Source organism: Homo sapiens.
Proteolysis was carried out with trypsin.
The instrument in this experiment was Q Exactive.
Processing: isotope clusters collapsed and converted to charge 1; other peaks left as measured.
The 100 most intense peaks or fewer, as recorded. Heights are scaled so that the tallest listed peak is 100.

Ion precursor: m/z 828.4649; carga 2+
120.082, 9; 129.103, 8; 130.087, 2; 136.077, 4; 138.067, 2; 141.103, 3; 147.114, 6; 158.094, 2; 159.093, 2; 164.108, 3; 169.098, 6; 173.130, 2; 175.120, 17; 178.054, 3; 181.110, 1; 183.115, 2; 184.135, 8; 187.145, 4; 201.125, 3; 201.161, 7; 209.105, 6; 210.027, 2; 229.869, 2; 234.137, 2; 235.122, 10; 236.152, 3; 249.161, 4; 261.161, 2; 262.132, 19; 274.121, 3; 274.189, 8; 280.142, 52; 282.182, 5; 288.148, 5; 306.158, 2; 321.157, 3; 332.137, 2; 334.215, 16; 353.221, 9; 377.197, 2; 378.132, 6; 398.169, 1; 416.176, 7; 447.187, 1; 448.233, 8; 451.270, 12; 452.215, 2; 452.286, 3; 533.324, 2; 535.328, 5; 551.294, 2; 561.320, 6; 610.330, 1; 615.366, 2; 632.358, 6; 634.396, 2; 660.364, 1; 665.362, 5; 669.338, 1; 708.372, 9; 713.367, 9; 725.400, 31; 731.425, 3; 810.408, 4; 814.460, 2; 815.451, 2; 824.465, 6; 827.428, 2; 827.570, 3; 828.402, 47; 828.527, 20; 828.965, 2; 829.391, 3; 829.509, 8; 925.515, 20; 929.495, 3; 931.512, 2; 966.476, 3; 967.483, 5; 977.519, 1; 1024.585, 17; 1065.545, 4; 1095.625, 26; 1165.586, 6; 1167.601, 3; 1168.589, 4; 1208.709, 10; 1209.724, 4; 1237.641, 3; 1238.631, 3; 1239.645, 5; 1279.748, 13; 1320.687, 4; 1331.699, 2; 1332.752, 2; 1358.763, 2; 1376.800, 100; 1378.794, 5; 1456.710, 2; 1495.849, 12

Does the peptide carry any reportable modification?
No, nothing to report.

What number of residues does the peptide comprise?
Length: 17 residues.

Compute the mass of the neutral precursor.
1654.915 Da, obtained as 2 × (m/z − 1.00728).

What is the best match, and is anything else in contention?
AAHPALAVTVPGPAEVR
How sure: confident

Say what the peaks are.
175.120 [y1], 274.189 [y2], 725.400 [y7], 824.465 [y8], 925.515 [y9], 1024.585 [y10], 1095.625 [y11], 1208.709 [y12], 1279.748 [y13], 1376.800 [y14], 280.142 [b3], 377.197 [b4], 448.233 [b5], 561.320 [b6], 632.358 [b7], 731.425 [b8], 158.094 [y1-NH3], 610.330 [y6-H2O], 708.372 [y7-NH3], 1495.849 [y15-H2O], 262.132 [b3-H2O], 814.460 [b9-H2O], 533.324 [a6], 141.103 [int(PA-CO)], 169.098 [int(PA)], 173.130 [int(VT-CO)], 181.110 [int(AH-CO)], 183.115 [int(VT-H2O)], 201.125 [int(VT)], 209.105 [int(AH)], 235.122 [int(HP)], 282.182 [int(PAL)], 306.158 [int(AHP)], 353.221 [int(PALA)], 452.215 [int(PGPAE)]

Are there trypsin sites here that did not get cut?
None present.

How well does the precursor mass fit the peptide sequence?
By calculation the m/z is 828.4650, which means an error of -0.1 ppm.

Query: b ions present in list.
b3, b4, b5, b6, b7 and b8.